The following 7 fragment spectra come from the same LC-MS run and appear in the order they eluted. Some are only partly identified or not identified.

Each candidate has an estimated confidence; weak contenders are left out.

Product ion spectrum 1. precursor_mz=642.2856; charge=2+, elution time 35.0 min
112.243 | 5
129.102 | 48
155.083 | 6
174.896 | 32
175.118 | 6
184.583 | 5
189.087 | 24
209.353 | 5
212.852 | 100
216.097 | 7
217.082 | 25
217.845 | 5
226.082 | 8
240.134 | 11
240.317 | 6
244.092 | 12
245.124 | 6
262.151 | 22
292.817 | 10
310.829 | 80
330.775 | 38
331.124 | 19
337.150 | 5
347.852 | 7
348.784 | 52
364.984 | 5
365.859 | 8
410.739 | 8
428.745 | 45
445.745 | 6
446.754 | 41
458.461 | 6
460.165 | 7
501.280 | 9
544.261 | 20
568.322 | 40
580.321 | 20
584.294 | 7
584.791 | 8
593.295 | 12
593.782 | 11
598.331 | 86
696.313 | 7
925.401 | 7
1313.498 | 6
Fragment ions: y1 = 175.118; y2 = 262.151; y6 = 696.313; b2 = 217.082; b3 = 331.124; b4 = 460.165; y2-NH3 = 245.124; y5-H3PO4 = 501.280; y6-H3PO4 = 598.331; a2 = 189.087; precursor-H3PO4^2 = 593.295
Proposed peptides:
* SENEKPGLS(+79.97)SR	0.98
Intensity explained: 25%
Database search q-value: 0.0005
From protein: Ankyrin repeat domain-containing protein 12 (ANKRD12, Q6UB98)
Location: 1192-1202

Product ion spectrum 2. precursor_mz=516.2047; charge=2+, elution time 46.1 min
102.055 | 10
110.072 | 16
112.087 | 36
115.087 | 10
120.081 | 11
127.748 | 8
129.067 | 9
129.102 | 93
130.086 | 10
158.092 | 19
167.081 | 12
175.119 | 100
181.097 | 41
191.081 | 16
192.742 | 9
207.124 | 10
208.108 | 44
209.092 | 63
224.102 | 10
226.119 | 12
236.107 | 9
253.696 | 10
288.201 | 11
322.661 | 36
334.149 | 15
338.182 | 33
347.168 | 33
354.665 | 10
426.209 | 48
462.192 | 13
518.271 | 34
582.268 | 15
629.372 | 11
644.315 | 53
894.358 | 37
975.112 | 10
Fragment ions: y1 = 175.119; y2 = 338.182; y4 = 582.268; b2 = 226.119; y1-NH3 = 158.092; y4-CH4SO = 518.271; y6-H3PO4^2 = 354.665; b2-H2O = 208.108; b2-NH3 = 209.092; imm R-NH3 = 112.087
Proposed peptides:
* QPGS(+79.97)PM(+15.99)YR	0.99
Intensity explained: 40%
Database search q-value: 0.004
From protein: Ubiquitin carboxyl-terminal hydrolase 36 (USP36, Q9P275)
Location: 868-875

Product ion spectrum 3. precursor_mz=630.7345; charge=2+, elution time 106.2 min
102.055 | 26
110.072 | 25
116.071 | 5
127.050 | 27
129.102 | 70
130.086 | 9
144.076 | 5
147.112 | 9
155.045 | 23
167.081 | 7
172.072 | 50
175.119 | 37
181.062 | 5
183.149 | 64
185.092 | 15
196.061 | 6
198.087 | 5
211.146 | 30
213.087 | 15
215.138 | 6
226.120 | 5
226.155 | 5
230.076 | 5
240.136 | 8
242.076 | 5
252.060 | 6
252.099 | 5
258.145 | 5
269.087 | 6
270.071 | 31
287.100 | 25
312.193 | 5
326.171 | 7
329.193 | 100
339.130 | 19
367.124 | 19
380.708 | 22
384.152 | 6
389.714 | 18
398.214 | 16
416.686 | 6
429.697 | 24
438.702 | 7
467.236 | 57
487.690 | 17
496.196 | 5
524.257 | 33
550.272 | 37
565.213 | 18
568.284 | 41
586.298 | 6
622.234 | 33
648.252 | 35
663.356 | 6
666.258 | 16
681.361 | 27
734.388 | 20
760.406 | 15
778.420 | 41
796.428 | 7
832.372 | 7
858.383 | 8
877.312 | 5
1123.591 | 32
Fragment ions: y1 = 175.119; y3 = 329.193; y4 = 496.196; y8^2 = 487.690; b2 = 172.072; b3 = 287.100; b4 = 384.152; y4-H3PO4 = 398.214; y5-H3PO4 = 565.213; y6-H3PO4 = 666.258; y8-H3PO4^2 = 438.702; b2-NH3 = 155.045; b3-H2O = 269.087; b3-NH3 = 270.071; b4-NH3 = 367.124; a2 = 144.076; internal PLT = 312.193; internal DPL = 326.171
Proposed peptides:
* GNDPLTS(+79.97)S(+79.97)PGR	0.95
Intensity explained: 31%
From protein: DNA replication licensing factor MCM2 (MCM2, P49736)
Location: 20-30

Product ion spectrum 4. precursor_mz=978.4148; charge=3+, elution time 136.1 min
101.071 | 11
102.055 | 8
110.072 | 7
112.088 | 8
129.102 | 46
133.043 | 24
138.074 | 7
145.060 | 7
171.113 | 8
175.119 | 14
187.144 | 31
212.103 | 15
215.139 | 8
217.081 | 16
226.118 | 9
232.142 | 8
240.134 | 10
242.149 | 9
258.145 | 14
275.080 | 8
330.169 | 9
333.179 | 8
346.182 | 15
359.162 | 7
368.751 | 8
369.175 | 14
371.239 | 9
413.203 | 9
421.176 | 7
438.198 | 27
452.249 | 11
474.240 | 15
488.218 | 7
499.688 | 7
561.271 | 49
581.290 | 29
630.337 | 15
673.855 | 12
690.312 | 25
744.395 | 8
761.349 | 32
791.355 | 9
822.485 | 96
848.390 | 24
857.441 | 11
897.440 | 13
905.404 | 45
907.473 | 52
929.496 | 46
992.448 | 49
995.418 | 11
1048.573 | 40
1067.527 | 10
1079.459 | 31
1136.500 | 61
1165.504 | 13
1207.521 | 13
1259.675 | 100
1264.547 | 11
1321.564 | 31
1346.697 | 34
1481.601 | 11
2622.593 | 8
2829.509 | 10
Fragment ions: y1 = 175.119; y2 = 232.142; y4 = 346.182; y6 = 474.240; y7 = 561.271; y8 = 690.312; y9 = 761.349; y10 = 848.390; y11 = 905.404; y12 = 992.448; y13 = 1079.459; y14 = 1136.500; y15 = 1207.521; y16 = 1264.547; y17 = 1321.564; y18 = 1481.601; b2 = 242.149; b8 = 995.418; b10 = 1165.504; y12-NH3^2 = 488.218; b8-H3PO4 = 897.440; b10-H3PO4 = 1067.527; internal GLS-H2O = 240.134; internal GLS = 258.145; internal C(+57.02)GG = 275.080; imm Q = 101.071; imm E = 102.055; imm R-NH3 = 112.088; imm C(cam) = 133.043
Proposed peptides:
* LQDS(+79.97)RSLDGLSEAC(+57.02)GGAGSSGSAESGAGGGR	0.55
* LQDSRS(+79.97)LDGLSEAC(+57.02)GGAGSSGSAESGAGGGR	0.45
From protein: BLOC-1-related complex subunit 6 (BORCS6, Q96GS4)
Location: 163-193

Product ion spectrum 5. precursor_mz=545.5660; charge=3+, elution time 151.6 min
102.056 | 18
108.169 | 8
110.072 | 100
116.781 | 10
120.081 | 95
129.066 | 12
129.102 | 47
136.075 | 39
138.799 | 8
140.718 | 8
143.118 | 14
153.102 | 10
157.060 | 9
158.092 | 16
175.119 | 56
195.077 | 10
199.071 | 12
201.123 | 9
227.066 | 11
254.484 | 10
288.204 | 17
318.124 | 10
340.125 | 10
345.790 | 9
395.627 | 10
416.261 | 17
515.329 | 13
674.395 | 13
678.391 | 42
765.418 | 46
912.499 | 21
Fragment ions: y1 = 175.119; y2 = 288.204; y3 = 416.261; y4 = 515.329; y5 = 678.391; y6 = 765.418; y7 = 912.499; y1-NH3 = 158.092; b2-H3PO4 = 157.060; internal SDH = 340.125; imm E = 102.056; imm H = 110.072; imm F = 120.081; imm Y = 136.075
Proposed peptides:
* SS(+79.97)ESDHFSYVQLR	0.55
* S(+79.97)SESDHFSYVQLR	0.30
* SSES(+79.97)DHFSYVQLR	0.10
From protein: Calmin (CLMN, Q96JQ2)
Location: 920-932

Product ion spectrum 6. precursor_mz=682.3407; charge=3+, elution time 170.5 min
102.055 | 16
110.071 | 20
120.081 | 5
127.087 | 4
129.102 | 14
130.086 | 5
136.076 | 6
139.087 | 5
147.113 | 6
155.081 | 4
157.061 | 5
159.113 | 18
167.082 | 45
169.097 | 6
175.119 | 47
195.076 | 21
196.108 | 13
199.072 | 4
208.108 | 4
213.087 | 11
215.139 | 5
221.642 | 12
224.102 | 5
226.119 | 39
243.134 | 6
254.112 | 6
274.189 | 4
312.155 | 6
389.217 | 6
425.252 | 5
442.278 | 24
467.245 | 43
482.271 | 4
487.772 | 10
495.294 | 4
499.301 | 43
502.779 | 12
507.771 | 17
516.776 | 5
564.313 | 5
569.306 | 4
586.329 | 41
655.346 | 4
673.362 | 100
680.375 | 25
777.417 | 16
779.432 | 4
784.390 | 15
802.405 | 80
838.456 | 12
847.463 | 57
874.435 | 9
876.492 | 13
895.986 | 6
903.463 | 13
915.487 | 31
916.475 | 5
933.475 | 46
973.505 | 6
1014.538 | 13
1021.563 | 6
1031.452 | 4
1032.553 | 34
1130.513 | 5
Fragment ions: y1 = 175.119; y2 = 274.189; y4 = 442.278; y4^2 = 221.642; y5 = 499.301; y6 = 586.329; y7 = 673.362; y8 = 802.405; y9 = 915.487; y16^2 = 847.463; y17^2 = 895.986; b9 = 1031.452; b10 = 1130.513; y4-NH3 = 425.252; y5-NH3 = 482.271; y6-NH3 = 569.306; y7-H2O = 655.346; y8-H2O = 784.390; y16-H2O^2 = 838.456; b2-H3PO4 = 157.061; b3-H3PO4 = 254.112; b9-H3PO4 = 933.475; b9-H3PO4^2 = 467.245; b10-H3PO4 = 1032.553; b10-H3PO4^2 = 516.776; internal GP-CO = 127.087; internal GP = 155.081; internal PA = 169.097; internal PD = 213.087; internal LE-CO = 215.139; internal GPA = 226.119; internal LE = 243.134; internal PDV = 312.155; internal PLRTPD = 680.375; imm E = 102.055
Proposed peptides:
* SS(+79.97)PPLRTPDVLESSGPAVR	0.75
* S(+79.97)SPPLRTPDVLESSGPAVR	0.25
From protein: Ribosomal protein S6 kinase alpha-4 (RPS6KA4, O75676)
Location: 681-699

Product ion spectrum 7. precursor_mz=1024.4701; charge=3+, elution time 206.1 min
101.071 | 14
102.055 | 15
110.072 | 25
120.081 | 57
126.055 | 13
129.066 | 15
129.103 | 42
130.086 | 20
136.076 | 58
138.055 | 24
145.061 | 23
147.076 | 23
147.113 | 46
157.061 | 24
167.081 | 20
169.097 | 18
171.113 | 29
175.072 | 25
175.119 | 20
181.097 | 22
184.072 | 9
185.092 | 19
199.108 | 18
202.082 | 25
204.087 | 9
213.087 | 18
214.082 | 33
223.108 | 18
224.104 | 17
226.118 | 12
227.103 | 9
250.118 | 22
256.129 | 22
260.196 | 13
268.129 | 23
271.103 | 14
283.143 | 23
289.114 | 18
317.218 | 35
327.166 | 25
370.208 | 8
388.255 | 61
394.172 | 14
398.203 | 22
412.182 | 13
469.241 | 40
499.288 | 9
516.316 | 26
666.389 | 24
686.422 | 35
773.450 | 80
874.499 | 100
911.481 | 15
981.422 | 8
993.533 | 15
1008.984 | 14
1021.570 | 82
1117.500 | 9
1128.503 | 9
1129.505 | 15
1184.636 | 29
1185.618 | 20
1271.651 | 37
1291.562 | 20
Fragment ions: y1 = 147.113; y2 = 260.196; y3 = 317.218; y4 = 388.255; y5 = 516.316; y7 = 686.422; y8 = 773.450; y9 = 874.499; y10 = 1021.570; y11 = 1184.636; y12 = 1271.651; b2 = 175.072; b4 = 289.114; b12 = 981.422; b13 = 1128.503; b14 = 1291.562; y1-H2O = 129.103; y1-NH3 = 130.086; y5-NH3 = 499.288; b2-H2O = 157.061; b3-H2O = 214.082; b4-H2O = 271.103; a2 = 147.076; internal AG = 129.066; internal SG = 145.061; internal GL = 171.113; internal PT-H2O = 181.097; internal SGG-H2O = 184.072; internal PT = 199.108; internal SGG = 202.082; internal GLQA = 370.208; imm Q = 101.071; imm H = 110.072; imm F = 120.081; imm Y = 136.076
Proposed peptides:
* SSGGSGGGPLSHFYSGS(+79.97)PTSYFTSGLQAGLK	0.85
* SSGGSGGGPLSHFYS(+79.97)GSPTSYFTSGLQAGLK	0.10
Intensity explained: 68%
From protein: Isoform 2 of Ribonucleoprotein PTB-binding 1 (RAVER1, Q8IY67-2)
Location: 627-657

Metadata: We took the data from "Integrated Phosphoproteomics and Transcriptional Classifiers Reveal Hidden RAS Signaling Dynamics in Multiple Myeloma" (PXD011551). Taxonomy: Homo sapiens. Conditions of this sample: health: multiple myeloma; strain: MM.1S; extract: phosphopeptide enrichment (Fe3+-IMAC). Proteolysis was carried out with trypsin. Data were collected with HCD fragmentation on Q Exactive Plus.